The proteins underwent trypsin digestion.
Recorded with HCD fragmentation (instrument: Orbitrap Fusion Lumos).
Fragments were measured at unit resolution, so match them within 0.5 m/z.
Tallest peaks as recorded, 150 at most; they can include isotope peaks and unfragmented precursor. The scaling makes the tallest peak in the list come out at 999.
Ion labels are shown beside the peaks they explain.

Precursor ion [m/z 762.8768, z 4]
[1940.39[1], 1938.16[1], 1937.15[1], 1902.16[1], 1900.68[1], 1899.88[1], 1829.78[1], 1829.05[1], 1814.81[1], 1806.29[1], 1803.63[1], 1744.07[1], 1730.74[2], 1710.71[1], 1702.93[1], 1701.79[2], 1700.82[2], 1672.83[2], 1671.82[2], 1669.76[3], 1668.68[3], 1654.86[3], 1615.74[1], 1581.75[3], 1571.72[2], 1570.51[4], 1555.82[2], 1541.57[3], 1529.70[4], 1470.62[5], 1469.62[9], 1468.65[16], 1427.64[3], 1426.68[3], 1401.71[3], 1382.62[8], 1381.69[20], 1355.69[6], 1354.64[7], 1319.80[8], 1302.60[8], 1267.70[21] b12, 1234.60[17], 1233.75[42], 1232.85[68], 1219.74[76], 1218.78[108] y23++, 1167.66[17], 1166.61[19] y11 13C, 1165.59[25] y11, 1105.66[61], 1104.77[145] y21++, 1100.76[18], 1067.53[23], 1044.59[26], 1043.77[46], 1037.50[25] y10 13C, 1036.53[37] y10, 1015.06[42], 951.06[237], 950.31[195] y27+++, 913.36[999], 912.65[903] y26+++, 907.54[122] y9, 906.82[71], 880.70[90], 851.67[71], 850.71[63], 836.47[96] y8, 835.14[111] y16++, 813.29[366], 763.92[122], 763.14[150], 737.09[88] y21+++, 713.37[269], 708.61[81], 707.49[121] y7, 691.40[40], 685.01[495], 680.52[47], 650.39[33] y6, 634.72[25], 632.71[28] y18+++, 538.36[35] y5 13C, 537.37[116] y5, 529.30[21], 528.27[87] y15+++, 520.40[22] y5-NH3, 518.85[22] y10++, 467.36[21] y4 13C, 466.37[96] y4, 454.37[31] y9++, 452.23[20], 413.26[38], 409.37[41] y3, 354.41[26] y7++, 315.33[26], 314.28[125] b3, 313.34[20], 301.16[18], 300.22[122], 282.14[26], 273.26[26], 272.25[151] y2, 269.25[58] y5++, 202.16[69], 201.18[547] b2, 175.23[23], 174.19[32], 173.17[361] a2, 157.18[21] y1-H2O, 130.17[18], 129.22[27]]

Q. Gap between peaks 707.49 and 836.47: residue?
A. For a gap of 128.98, the match is glutamate (E), with residue mass 129.04.

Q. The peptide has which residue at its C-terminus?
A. Arginine, i.e. R.

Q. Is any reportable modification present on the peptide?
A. No.

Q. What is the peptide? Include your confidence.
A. SLLPSDPMPSKNISLSSEEEAEGLAGHPR
Match confidence: very strong, 99%

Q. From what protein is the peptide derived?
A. Rab-like protein 6 (Rabl6, Q5U3K5), residues 467 to 495.

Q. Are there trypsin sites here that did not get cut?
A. Total missed: 1 (after K11).

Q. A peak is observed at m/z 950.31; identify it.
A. m/z 950.31 is due to y27+++, that is, the last 27 residues (LPSDPMPSKNISLSSEEEAEGLAGHPR), charge 3+.

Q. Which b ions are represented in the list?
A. b2, b3 and b12.